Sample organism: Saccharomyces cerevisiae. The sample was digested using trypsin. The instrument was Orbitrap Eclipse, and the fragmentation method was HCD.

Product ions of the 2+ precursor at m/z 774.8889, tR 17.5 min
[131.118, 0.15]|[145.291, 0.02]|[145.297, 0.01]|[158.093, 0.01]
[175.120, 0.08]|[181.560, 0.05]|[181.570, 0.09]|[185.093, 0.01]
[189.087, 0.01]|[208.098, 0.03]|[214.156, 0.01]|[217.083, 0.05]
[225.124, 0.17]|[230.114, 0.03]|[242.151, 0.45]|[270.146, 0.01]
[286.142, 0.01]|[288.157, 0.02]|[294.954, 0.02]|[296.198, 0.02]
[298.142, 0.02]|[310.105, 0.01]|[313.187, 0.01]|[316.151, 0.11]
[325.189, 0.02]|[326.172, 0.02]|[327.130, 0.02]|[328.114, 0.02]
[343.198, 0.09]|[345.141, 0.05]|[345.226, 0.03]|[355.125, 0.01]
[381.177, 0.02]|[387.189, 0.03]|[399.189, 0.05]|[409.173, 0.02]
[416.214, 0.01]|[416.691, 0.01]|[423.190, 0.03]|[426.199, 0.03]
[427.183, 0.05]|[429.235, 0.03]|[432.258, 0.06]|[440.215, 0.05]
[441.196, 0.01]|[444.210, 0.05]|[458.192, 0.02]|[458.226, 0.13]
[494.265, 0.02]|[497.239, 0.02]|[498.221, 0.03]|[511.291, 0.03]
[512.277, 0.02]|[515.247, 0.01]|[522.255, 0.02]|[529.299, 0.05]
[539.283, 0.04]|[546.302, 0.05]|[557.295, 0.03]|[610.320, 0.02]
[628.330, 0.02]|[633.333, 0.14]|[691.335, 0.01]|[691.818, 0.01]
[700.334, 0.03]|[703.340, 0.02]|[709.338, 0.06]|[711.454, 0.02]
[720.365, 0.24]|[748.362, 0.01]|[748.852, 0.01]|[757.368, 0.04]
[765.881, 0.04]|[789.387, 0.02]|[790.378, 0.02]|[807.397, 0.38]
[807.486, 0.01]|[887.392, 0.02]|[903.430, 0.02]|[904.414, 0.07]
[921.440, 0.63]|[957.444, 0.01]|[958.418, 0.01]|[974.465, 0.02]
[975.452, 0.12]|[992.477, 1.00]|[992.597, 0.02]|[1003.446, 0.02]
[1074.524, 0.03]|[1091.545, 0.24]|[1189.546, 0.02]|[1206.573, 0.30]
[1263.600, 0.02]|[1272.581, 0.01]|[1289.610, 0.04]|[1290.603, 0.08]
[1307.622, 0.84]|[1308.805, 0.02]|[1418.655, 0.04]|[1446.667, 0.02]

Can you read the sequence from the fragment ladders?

Precursor neutral mass is 1547.763 Da (m/z 774.8889, charge state 2+).

Series: y; read from: C-terminus; start: water plus a proton (19.018):
y1 175.120: +156.102 = R
y? 345.226: +170.106 = possibly A + V, or G + L/I
y? 432.258: +87.032 = S
y? 546.302: +114.044 = N
y? 633.333: +87.031 = S
y? 720.365: +87.032 = S
y? 807.397: +87.032 = S
y? 921.440: +114.043 = N
y? 992.477: +71.037 = A
y? 1091.545: +99.068 = V
y? 1206.573: +115.028 = D
y? 1307.622: +101.049 = T
Interval from the last y ion to the full peptide (MH+): 241.15 = possibly L/I + Q

Series: b; read from: N-terminus; start: a proton (1.007):
b2 242.151: +241.144 = possibly L/I + Q
b3 343.198: +101.047 = T
b4 458.226: +115.028 = D
b5 557.295: +99.069 = V
b6 628.330: +71.035 = A

Combined: [241.144]TDVANSSSNS[170.106]R. These steps give only the mass of each gap.

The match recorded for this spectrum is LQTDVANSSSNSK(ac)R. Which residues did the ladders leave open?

LQ accounts for the 241.144 gap (calc. 241.143).
K(ac) accounts for the 170.106 gap (calc. 170.106).
Its calculated mass is 1547.754 Da, and the precursor gives 1547.763.

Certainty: 99%
Fragment matches: 158.093: y1-NH3 | 175.120: y1 | 189.087: internal-TD-CO | 214.156: a2 | 217.083: internal-TD | 225.124: b2-NH3 | 230.114: internal-QT | 242.151: b2 | 286.142: internal-DVA | 298.142: internal-TDV-H2O | 316.151: internal-TDV | 325.189: b3-H2O | 326.172: b3-NH3 | 327.130: internal-QTD-H2O | 343.198: b3 | 345.141: internal-QTD | 345.226: y2 | 387.189: internal-TDVA | 432.258: y3 | 440.215: b4-H2O | 441.196: b4-NH3 | 444.210: internal-QTDV | 458.226: b4 | 529.299: a5 | 539.283: b5-H2O | 546.302: y4 | 557.295: b5 | 610.320: b6-H2O | 628.330: b6 | 633.333: y5 | 703.340: y6-NH3 | 709.338: y13-H2O²⁺ | 720.365: y6 | 765.881: precursor-H2O²⁺ | 789.387: y7-H2O | 790.378: y7-NH3 | 807.397: y7 | 903.430: y8-H2O | 904.414: y8-NH3 | 921.440: y8 | 974.465: y9-H2O | 975.452: y9-NH3 | 992.477: y9 | 1074.524: y10-NH3 | 1091.545: y10 | 1189.546: y11-NH3 | 1206.573: y11 | 1289.610: y12-H2O | 1290.603: y12-NH3 | 1307.622: y12 | 1418.655: y13-NH3